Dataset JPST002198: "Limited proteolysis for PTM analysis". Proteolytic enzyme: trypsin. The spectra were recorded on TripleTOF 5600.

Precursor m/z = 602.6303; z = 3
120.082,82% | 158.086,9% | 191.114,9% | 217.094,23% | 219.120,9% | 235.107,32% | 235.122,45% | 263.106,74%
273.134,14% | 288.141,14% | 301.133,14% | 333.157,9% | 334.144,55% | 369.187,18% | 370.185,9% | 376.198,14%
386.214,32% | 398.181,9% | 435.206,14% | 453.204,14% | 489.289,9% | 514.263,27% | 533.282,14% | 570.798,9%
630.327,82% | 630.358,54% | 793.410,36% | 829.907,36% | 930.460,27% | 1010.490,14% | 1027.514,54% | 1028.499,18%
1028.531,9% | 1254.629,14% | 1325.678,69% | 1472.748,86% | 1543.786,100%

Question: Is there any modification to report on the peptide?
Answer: No, nothing to report.

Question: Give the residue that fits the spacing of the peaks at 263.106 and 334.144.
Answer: The spacing of 71.038 matches alanine (A), whose residue mass is 71.037.

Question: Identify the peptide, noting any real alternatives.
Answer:
1) FDAFANLPHYPFPGGR [near certain]

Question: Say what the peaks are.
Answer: 120.082 = Imm-F, 235.107 = a2, 235.122 = internal-PH, 263.106 = b2, 273.134 = internal-HY-CO, 301.133 = internal-HY, 333.157 = internal-FAN, 334.144 = b3, 369.187 = y4-NH3, 386.214 = y4, 398.181 = internal-PHY, 514.263 = y9++, 533.282 = y5, 570.798 = y10++, 630.327 = y6, 793.410 = y7, 829.907 = y15++, 930.460 = y8, 1010.490 = y9-NH3, 1027.514 = y9, 1254.629 = y11, 1325.678 = y12, 1472.748 = y13, 1543.786 = y14